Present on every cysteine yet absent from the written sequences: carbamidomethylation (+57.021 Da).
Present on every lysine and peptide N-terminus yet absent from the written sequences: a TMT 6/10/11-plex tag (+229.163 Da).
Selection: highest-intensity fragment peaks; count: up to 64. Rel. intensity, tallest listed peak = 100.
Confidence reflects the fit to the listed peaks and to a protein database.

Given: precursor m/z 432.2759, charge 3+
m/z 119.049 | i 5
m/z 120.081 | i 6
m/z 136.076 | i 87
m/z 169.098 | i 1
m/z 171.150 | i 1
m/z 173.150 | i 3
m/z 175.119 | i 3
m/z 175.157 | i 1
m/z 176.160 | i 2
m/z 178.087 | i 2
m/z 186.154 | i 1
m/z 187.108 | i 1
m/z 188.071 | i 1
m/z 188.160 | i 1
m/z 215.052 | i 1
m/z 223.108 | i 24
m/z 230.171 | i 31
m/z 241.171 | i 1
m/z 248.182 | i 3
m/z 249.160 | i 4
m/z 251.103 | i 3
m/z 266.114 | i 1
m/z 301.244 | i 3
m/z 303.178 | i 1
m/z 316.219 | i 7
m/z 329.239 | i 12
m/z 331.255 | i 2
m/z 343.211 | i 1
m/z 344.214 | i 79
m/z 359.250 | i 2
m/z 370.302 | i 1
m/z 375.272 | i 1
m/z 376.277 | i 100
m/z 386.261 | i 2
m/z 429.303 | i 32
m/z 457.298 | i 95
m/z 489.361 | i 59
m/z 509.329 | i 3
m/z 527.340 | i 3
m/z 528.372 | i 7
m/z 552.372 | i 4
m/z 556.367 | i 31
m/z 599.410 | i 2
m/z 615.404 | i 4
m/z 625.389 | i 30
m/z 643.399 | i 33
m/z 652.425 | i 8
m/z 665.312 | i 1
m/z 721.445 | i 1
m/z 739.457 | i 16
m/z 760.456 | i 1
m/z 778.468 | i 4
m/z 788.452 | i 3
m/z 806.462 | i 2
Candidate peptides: {"NLVSYLK": "firm, 99%"}
Modified residues: only the fixed ones; Theoretical neutral mass: 1293.8062 Da; Error: -0.3 ppm; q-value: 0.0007; Neutral mass: 1293.806 Da
Peak identities:
376.28 y1
489.36 y2
652.43 y3
739.46 y4
344.21 b1
457.30 b2
556.37 b3
643.40 b4
806.46 b5
359.25 y1-NH3
721.45 y4-H2O
625.39 b4-H2O
788.45 b5-H2O
316.22 a1
429.30 a2
528.37 a3
615.40 a4
778.47 a5
169.10 internal-VS-H2O
187.11 internal-VS
223.11 internal-SY-CO
251.10 internal-SY
136.08 imm Y
230.17 intact tag

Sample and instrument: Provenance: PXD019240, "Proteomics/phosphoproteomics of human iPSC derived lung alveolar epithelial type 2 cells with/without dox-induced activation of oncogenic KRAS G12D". Sample source (organism): Homo sapiens. Conditions of this sample: strain: iPSC line with NKX2-1 GFP and SFTPC tdTomato reporters; material: iPSC-derived alveolar epithelial type 2 cells; genotype: doxycycline-inducible KRAS G12D in AAVS1; extract: whole proteome; tmt mix: doxycycline vs vehicle. The proteins had been digested by trypsin. Acquisition instrument: Q Exactive HF-X. Note that fragments of known charge are reported as if singly charged.